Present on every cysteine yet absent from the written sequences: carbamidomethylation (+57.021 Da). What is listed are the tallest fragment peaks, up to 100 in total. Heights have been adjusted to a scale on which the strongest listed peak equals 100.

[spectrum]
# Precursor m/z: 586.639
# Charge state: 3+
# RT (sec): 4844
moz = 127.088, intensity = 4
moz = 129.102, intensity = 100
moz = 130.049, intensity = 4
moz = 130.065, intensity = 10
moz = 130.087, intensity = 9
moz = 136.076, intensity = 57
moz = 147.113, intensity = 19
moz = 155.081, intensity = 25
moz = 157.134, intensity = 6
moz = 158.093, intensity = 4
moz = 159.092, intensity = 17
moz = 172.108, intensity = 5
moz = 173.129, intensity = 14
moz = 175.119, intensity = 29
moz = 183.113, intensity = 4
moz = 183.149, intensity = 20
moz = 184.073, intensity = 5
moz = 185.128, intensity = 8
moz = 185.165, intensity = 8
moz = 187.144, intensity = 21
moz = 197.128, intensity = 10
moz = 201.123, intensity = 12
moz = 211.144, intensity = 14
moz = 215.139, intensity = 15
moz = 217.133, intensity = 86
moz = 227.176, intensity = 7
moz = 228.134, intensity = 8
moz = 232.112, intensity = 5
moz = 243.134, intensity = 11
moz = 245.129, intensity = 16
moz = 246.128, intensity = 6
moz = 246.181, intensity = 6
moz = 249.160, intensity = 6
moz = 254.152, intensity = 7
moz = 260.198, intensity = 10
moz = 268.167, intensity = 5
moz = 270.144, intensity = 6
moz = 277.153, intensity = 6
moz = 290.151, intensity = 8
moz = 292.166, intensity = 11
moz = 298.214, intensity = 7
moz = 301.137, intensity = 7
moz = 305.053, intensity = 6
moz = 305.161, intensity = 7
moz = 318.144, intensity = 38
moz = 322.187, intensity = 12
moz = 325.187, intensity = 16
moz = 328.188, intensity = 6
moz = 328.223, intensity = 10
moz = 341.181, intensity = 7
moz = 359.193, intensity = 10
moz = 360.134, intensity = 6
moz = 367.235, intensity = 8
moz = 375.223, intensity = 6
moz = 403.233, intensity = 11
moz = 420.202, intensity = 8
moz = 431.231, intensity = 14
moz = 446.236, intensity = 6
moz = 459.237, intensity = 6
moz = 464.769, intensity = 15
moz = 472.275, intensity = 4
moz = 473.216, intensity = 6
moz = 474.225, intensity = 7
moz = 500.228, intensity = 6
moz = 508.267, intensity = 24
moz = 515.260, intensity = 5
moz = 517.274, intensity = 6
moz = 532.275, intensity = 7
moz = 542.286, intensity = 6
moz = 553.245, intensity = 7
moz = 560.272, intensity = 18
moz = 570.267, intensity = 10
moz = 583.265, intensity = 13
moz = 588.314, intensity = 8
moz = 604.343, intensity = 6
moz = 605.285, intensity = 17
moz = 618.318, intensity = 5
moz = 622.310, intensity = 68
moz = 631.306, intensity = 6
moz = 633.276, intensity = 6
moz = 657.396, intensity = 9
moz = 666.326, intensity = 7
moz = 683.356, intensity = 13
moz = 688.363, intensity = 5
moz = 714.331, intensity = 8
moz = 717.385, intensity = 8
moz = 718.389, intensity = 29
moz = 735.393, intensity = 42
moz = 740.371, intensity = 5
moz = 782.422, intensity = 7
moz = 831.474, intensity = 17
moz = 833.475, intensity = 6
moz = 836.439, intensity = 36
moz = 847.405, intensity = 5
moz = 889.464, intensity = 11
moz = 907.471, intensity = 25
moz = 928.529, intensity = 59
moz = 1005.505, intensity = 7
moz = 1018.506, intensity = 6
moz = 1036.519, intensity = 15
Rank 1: YKPGYLEATLNWFR
Estimated confidence: confident, 99%
Molecular formula: C85H120N20O21
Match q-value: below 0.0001
Observed mass: 1756.895 Da
Stretches of unproven order: Y1-K2, P3-G4, Y5-L6
Peaks accounted for:
- Y immonium, 136.08
- y1-NH3, 158.09
- W immonium, 159.09
- y1, 175.12
- b2, 292.17
- PGY internal, 318.14
- y2, 322.19
- PGYL internal, 431.23
- b4, 446.24
- y3, 508.27
- TLNW internal, 515.26
- PGYLE internal, 560.27
- y4-NH3, 605.29
- y4, 622.31
- PGYLEA internal, 631.31
- y5, 735.39
- y6, 836.44
- y7-H2O, 889.46
- y7, 907.47
- b9-H2O, 1005.51
- y8-H2O, 1018.51
- y8, 1036.52

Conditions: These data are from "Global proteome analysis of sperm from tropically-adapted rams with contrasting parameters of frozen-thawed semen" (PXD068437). The sample was taken from Ovis aries. Experimental condition: strain: hair sheep. The protein sample was treated with trypsin for digestion. Tandem mass spectra were obtained on Q Exactive Plus.